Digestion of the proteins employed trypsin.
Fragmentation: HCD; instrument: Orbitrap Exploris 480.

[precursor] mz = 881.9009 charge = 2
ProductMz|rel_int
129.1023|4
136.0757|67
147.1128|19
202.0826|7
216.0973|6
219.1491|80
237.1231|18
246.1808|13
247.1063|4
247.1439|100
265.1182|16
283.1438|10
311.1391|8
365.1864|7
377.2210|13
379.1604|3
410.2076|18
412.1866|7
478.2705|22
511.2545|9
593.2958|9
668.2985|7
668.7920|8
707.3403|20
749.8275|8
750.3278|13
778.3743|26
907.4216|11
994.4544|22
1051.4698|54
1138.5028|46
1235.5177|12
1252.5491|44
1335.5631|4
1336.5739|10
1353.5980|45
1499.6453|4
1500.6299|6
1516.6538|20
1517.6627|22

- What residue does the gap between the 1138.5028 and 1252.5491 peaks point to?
  The match is asparagine (N): gap 114.0463, residue mass 114.0429.

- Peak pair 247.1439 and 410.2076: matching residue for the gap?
  The peaks are 163.0637 apart, matching tyrosine (Y) with residue mass 163.0633.

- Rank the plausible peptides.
  1. VFYTNSGSEANDTMVK (99%)

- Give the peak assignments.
  y1-H2O 129.1023
imm. Y 136.0757
y1 147.1128
int. NS 202.0826
int. TN 216.0973
a2 219.1491
int. YT-CO 237.1231
y2 246.1808
int. YT-H2O 247.1063
b2 247.1439
int. YT 265.1182
int. FY-CO 283.1438
int. FY 311.1391
y3 377.2210
int. YTN 379.1604
b3 410.2076
int. FYT 412.1866
y4 478.2705
b4 511.2545
y5 593.2958
y13-H2O++ 668.2985
y13-NH3++ 668.7920
y6 707.3403
y14-H2O++ 749.8275
y14-NH3++ 750.3278
y7 778.3743
y8 907.4216
y9 994.4544
y10 1051.4698
y11 1138.5028
y12-NH3 1235.5177
y12 1252.5491
y13-NH3 1336.5739
y13 1353.5980
y14-NH3 1499.6453
y14 1516.6538
y14 isotope 1517.6627

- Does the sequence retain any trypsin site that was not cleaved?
  Zero.